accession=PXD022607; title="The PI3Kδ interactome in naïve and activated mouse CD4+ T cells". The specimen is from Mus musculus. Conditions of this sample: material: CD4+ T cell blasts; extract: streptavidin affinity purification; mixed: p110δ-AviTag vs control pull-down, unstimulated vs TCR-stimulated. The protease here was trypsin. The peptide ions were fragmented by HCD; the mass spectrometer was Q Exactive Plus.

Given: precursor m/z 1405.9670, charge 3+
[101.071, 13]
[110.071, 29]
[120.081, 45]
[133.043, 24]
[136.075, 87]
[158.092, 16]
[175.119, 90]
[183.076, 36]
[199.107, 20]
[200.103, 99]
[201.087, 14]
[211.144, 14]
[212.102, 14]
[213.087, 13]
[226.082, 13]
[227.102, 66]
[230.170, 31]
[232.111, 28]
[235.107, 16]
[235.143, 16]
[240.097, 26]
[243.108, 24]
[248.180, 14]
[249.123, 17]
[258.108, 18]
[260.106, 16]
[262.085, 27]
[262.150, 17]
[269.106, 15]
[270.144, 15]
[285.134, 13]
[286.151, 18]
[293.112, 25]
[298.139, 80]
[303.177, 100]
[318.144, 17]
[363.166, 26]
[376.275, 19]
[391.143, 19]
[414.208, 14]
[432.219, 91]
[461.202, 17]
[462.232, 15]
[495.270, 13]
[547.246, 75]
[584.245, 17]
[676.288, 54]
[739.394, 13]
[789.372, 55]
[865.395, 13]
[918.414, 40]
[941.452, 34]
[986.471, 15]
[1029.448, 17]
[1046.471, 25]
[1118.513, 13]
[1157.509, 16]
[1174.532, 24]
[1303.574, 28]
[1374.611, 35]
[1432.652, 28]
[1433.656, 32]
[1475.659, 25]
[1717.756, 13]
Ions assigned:
y1 +R	175.119
y2 +Q	303.177
y3 +E	432.219
y4 +D	547.246
y5 +E	676.288
y6 +L	789.372
y7 +E	918.414
y8 +Q	1046.471
y9 +Q	1174.532
y10 +E	1303.574
y11 +A	1374.611
y12 +T	1475.659
y14 +NQ	1717.756
b2 +AQ	200.103
b3 +Y	363.166
b8	986.471
b12	1432.652
b15^2 +PEA	865.395
y1-NH3	158.092
y2-NH3	286.151
y3-H2O	414.208
y8-NH3	1029.448
y9-NH3	1157.509
b2-NH3	183.076
internal-EP-CO	199.107
internal-EA	201.087
internal-PL	211.144
internal-DP	213.087
internal-EP	227.102
internal-C[Carbamidomethyl]V-CO	232.111
internal-AY	235.107
internal-EQ-H2O	240.097
internal-NQ	243.108
internal-FT	249.123
internal-EQ	258.108
internal-C[Carbamidomethyl]V	260.106
internal-TC[Carbamidomethyl]	262.085
internal-HM	269.106
internal-FH	285.134
internal-YE	293.112
internal-PEA	298.139
internal-PEAY	461.202
internal-PLFH	495.270
internal-PLFHML	739.394
imm Q	101.071
imm H	110.071
imm F	120.081
imm C(cam)	133.043
imm Y	136.075
b12 M+1	1433.656
Best candidate: AQYEPLFHMLSDPEAYVFTC[Carbamidomethyl]VNQTAEQQELEDEQR
Estimated probability: 99%
Monoisotopic mass: 4214.8837 Da
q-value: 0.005
Precursor neutral mass: 4214.879 Da
Stretches of unproven order: A1-Q2, E4-H8, M9-D12, P13-A15, Y16-V21, N22-Q23